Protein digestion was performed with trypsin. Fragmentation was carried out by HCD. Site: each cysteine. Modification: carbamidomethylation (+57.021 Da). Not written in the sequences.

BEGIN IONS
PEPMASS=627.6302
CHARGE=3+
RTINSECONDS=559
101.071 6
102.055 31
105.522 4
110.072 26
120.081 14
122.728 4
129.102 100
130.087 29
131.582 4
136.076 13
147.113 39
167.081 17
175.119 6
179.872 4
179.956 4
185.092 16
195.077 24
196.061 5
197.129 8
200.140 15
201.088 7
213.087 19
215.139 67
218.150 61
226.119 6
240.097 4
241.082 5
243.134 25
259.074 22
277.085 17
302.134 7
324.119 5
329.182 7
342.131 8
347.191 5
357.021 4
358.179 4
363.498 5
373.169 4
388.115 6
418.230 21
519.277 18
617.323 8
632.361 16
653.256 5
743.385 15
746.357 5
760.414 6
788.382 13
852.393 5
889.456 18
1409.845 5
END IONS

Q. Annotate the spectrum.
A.
mz,ion
147.113,y1 +K
218.150,y2 +A
347.191,y3 +E
418.230,y4 +A
519.277,y5 +T
632.361,y6 +L
760.414,y7 +Q
889.456,y8 +E
617.323,y11²⁺ +TDK
746.357,y13²⁺ +EE
243.134,b2 +IE
129.102,y1-H2O
130.087,y1-NH3
200.140,y2-H2O
329.182,y3-H2O
743.385,y7-NH3
215.139,a2
201.088,int AE
259.074,int EM[Oxidation]-H2O
277.085,int EM[Oxidation]
302.134,int TAE
373.169,int DKE
101.071,imm. Q
102.055,imm. E

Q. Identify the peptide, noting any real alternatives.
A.
1) IEM[Oxidation]EETDKEQLTAEAK | firm

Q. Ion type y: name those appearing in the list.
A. y1, y2, y3, y4, y5, y6, y7, y8, y11 and y13.